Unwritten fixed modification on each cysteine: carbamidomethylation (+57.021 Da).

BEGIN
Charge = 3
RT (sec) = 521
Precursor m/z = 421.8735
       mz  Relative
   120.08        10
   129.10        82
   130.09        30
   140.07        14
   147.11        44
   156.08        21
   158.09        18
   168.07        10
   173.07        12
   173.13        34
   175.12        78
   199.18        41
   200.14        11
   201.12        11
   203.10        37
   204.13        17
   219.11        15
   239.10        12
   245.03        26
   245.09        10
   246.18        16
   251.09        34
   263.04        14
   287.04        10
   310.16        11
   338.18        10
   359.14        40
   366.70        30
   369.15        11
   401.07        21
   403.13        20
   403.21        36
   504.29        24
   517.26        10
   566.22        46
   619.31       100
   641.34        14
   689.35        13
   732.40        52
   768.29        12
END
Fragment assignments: 147.11: y1; 246.18: y2; 689.35: y6; 517.26: y9(2+); 129.10: y1-18; 130.09: y1-17; 203.10: a2
Top candidate: TETDKENAEVK (90%)
Mods: none
Chemical formula: C51H86N14O23
Theoretical neutral mass: 1262.5990 Da
Mass error: -0.3 ppm
Explained intensity: 22%
Cleavages seen: 4 of 10
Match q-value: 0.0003
Taxon: Homo sapiens
Precursor neutral mass: 1262.599 Da
Order taken from the database: T1-E2, T3-K5, E6-E9

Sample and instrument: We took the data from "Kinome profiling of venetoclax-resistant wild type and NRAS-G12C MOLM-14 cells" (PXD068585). Sample organism: Homo sapiens. Digestion was done with trypsin. The instrument in this experiment was Q Exactive HF; ions were fragmented by HCD.